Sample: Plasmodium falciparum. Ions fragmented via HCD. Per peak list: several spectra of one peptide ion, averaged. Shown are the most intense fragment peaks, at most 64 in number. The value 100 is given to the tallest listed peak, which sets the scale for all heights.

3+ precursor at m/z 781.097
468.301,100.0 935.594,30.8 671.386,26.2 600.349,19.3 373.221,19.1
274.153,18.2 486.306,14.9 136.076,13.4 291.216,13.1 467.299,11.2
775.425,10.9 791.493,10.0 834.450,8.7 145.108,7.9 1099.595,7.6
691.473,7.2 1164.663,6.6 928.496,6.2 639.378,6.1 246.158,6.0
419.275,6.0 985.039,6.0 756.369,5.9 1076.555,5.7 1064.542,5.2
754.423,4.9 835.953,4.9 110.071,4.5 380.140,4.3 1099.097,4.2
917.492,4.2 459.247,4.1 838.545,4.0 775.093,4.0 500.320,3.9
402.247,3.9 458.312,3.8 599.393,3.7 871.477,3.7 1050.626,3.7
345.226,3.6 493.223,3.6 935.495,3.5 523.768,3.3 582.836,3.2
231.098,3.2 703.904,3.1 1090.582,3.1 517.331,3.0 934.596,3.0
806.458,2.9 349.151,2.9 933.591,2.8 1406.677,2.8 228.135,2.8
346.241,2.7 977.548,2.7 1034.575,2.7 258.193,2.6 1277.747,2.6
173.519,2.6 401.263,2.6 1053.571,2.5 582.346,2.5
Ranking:
1) [+144.1021]-EVLNAYTELNDPFK[+144.1021]QK[+144.1021] (99%)
Modifications: an iTRAQ 4-plex tag on the N-terminus, an iTRAQ 4-plex tag on K14 and an iTRAQ 4-plex tag on K16
Formula: C98[13C]9H169N24[15N]3O31
Monoisotopic mass: 2340.2691 Da
Matched intensity: 81%
Assigned peaks: y1 (291.216), y2 (419.275), y3 (691.473), y3++ (346.241), y4 (838.545), y5 (935.594), y5++ (468.301), y6 (1050.626), y7 (1164.663), y7++ (582.836), y8 (1277.747), y8++ (639.378), y9++ (703.904), y10++ (754.423), y11++ (835.953), y12++ (871.477), y13++ (928.496), y14++ (985.039), y15++ (1034.575), b1 (274.153), b2 (373.221), b3 (486.306), b4 (600.349), b5 (671.386), b6 (834.450), b7 (935.495), b8 (1064.542), y2-H2O (401.263), y2-NH3 (402.247), b7-H2O (917.492), a1 (246.158), a2 (345.226), a3 (458.312), a6 (806.458), prec-H2O+++ (775.093), prec-NH3+++ (775.425), int. LN (228.135), int. TE (231.098), int. NAY (349.151), int. PFK[+144.1021] (517.331), imm(Y) (136.076), whole tag (145.108)